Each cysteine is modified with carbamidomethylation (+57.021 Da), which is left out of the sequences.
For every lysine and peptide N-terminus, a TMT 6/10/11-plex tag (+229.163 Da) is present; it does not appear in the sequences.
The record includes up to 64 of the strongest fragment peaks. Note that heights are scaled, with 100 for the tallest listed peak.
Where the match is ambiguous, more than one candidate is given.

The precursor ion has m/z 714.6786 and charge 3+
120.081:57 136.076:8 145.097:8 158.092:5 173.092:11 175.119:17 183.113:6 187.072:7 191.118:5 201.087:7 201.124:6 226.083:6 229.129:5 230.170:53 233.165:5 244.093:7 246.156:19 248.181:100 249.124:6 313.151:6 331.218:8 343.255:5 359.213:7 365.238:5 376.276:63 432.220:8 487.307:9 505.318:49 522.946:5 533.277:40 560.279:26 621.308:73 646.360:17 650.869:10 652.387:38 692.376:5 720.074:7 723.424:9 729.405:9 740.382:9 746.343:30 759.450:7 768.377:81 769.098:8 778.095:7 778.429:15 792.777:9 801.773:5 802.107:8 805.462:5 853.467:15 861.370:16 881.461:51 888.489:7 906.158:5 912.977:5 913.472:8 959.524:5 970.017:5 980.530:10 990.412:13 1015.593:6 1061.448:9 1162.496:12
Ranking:
* EFDFLVTAEDGEGAGEAR (very strong)
Mods: only the fixed ones
Chemical formula: C90[13C]4H141N22[15N]O34
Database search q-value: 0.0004
Source protein: Striatin-3 (STRN3, Q13033)
Protein positions: 304-321
Matched peaks:
768.38 b4
621.31 b3
120.08 imm. F
230.17 cleaved tag
881.46 b5
746.34 y8
560.28 y6
246.16 y2
175.12 y1
861.37 y9
853.47 a5
990.41 y10
1162.50 y12
173.09 internal-TA
980.53 b6
1061.45 y11
740.38 a4
432.22 y4
145.10 internal-TA-CO
331.22 a1
187.07 internal-GE
244.09 internal-GEG
201.09 internal-AE
359.21 b1
183.11 internal-VT-H2O
226.08 internal-GEG-H2O
201.12 internal-VT
229.13 y2-NH3
158.09 y1-NH3

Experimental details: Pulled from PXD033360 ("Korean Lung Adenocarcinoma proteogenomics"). Sample: Homo sapiens. Sample conditions: material: lung tissue; clinical group: never-smoker lung adenocarcinoma without EGFR or ALK alteration; extract: tryptic peptides, high-pH reversed-phase fraction, global proteome; fraction: 17. Proteins were cut into peptides with trypsin. Recorded with HCD fragmentation (instrument: Q Exactive).